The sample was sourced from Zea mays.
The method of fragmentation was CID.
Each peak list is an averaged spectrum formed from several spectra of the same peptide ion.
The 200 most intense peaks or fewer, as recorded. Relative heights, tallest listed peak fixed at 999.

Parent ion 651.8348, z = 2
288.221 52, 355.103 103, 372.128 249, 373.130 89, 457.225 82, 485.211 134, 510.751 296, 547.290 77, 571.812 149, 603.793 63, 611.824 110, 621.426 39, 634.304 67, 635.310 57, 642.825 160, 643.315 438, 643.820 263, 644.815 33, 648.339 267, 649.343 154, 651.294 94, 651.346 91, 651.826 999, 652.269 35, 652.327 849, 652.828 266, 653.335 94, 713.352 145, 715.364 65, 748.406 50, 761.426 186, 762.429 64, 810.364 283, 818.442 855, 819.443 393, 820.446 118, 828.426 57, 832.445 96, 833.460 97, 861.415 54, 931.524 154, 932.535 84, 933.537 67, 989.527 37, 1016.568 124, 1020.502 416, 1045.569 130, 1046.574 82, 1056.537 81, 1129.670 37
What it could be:
* C(+57.02)PNLGLTSWVR (prob. 0.99)
Modifications: carbamidomethylation on C1
Theoretical neutral mass: 1301.6550 Da
Explained intensity: 71%
Bonds covered: 7 of 10
Peak labels: 547.290 y4, 648.339 y5, 761.426 y6, 818.442 y7, 931.524 y8, 1045.569 y9, 571.812 y10^2, 372.128 b3, 485.211 b4, 355.103 b3-NH3, 642.825 precursor-H2O^2, 643.315 precursor-NH3^2, 651.826 precursor^2, 373.130 b3 isotope, 643.820 precursor-NH3^2 isotope, 649.343 y5 isotope, 652.327 precursor^2 isotope, 652.828 precursor^2 2nd isotope, 653.335 precursor^2 3rd isotope, 762.429 y6 isotope, 819.443 y7 isotope, 820.446 y7 2nd isotope, 932.535 y8 isotope, 933.537 y8 2nd isotope, 1046.574 y9 isotope